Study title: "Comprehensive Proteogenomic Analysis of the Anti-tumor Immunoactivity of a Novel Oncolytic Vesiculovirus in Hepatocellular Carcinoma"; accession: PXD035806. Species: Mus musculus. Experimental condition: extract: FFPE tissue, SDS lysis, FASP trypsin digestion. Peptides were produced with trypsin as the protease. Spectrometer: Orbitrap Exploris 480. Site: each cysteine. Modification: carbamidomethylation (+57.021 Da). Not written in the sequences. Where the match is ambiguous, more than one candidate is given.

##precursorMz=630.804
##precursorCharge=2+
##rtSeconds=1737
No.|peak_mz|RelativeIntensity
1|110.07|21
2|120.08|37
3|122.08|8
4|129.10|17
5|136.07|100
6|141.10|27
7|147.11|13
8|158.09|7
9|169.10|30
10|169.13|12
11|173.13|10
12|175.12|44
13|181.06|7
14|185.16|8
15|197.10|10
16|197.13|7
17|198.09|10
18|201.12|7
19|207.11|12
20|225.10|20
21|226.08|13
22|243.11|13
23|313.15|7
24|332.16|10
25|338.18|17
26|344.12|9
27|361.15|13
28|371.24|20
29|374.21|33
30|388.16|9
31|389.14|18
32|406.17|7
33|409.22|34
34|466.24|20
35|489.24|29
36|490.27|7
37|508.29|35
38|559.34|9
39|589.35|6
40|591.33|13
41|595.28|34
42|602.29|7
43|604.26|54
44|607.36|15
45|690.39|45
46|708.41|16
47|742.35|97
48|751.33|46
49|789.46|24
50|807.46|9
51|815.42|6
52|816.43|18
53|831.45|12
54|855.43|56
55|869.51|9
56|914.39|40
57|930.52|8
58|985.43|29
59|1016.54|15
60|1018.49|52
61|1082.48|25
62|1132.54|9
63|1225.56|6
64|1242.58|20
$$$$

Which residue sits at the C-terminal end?
Residue: arginine (R).

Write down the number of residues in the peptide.
9 residues in total.

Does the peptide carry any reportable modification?
Nope.

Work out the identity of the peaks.
175.12 y1+; 338.18 y2+; 466.24 y3+; 595.28 y4+; 742.35 y5+; 855.43 y6+; 1018.49 y7+; 1132.54 y8+; 243.11 b2+; 406.17 b3+; 158.09 y1-NH3+; 225.10 b2-H2O+; 226.08 b2-NH3+; 388.16 b3-H2O+; 389.14 b3-NH3+; 120.08 imm(F); 136.07 imm(Y)

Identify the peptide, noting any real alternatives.
QNYLFEQYR, 99%